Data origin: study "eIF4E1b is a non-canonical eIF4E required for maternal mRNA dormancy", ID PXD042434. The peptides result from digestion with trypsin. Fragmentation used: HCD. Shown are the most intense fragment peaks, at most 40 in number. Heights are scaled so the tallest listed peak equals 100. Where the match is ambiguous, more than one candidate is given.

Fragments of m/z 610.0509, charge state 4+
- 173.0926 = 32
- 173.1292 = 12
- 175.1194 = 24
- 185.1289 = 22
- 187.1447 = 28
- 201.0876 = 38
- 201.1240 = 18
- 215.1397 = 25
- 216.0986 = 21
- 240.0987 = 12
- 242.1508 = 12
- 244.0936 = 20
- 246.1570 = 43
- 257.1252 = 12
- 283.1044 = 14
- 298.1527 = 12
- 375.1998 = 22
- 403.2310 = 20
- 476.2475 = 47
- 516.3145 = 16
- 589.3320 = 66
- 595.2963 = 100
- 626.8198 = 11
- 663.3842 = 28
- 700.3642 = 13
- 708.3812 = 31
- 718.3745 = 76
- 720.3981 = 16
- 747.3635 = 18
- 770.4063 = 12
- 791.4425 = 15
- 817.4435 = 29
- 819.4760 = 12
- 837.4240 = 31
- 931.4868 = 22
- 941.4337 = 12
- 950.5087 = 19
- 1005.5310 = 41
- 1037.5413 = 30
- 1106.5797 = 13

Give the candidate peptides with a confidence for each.
AELDQQQQMLSQSLELPHDAR (99%)

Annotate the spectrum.
173.0926: a2 | 175.1194: y1 | 201.0876: b2 | 246.1570: y2 | 298.1527: y5(2+) | 595.2963: y5 | 626.8198: y11(2+) | 708.3812: y6 | 837.4240: y7 | 941.4337: b8 | 950.5087: y8 | 1037.5413: y9